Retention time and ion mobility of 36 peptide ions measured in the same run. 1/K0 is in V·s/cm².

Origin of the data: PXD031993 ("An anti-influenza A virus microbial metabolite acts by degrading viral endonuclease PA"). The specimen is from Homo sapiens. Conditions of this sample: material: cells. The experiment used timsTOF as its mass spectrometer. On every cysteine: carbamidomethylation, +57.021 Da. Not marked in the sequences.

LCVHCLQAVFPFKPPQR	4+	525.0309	57.9	0.875
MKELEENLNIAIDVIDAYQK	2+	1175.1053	80.1	1.321
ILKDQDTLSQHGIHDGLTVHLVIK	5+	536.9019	43.4	0.867
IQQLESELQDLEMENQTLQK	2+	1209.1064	67.7	1.296
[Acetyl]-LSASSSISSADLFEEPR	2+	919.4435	63.9	1.123
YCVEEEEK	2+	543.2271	10.4	0.900
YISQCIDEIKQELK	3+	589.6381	51.1	0.873
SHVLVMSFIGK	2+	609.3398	50.8	0.936
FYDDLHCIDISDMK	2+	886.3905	54.2	1.144
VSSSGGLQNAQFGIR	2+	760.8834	37.1	1.032
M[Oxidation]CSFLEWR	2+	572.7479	52.5	0.890
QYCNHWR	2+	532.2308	8.7	0.869
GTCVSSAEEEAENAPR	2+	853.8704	22.2	1.060
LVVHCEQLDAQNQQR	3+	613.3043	18.5	0.911
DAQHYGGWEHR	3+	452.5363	10.6	0.758
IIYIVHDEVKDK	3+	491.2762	24.3	0.791
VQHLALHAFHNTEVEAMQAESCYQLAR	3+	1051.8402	47.2	1.115
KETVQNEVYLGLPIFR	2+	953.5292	70.9	1.158
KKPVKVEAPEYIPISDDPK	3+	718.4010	29.0	0.950
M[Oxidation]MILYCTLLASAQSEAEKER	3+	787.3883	68.8	1.063
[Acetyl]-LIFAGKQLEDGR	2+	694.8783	47.4	0.985
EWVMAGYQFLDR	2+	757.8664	71.7	1.029
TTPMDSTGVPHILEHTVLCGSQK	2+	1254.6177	54.8	1.308
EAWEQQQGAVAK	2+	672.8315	16.6	0.953
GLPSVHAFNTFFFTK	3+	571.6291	71.7	0.820
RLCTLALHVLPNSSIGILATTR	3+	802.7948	65.4	0.988
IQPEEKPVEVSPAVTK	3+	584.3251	23.9	0.851
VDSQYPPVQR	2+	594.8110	15.9	0.906
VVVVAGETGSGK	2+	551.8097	14.9	0.885
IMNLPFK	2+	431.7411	50.5	0.785
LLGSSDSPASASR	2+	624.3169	16.5	0.925
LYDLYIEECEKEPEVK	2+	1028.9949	45.9	1.261
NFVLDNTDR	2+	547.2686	29.9	0.893
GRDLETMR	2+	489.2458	9.0	0.852
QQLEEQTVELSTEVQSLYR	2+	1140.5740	68.7	1.269
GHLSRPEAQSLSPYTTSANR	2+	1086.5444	20.3	1.234